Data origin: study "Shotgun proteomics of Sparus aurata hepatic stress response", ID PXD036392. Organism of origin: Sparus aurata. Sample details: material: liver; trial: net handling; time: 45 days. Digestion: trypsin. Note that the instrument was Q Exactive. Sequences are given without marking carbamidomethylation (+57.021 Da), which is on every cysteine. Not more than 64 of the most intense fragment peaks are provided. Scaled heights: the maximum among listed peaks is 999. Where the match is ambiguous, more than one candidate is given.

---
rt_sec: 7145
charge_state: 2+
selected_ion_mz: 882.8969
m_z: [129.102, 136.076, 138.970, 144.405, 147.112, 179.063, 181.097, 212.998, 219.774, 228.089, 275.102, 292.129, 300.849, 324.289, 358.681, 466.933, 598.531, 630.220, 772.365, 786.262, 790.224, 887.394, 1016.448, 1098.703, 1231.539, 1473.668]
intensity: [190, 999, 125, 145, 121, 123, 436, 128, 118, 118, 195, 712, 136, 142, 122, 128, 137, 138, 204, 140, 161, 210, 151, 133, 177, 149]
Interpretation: YQLESQEN(deam)FEAFMK
Match confidence: 90%
Modifications: deamidation on N8
Molecular formula: C79H113N17O27S
Precursor error: +4.5 ppm
Bond coverage: 6 of 13
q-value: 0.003
Source protein: Fatty acid-binding protein, liver (FABP1, A0A671UV13)
Protein positions: 86-99
Fragment matches:
| m/z | ion |
|---|---|
| 129.102 | y1-H2O+ |
| 136.076 | Y immonium |
| 147.112 | y1+ |
| 275.102 | b2-NH3+ |
| 292.129 | b2+ |
| 772.365 | y6+ |
| 887.394 | y7+ |
| 1016.448 | y8+ |
| 1231.539 | y10+ |
| 1473.668 | y12+ |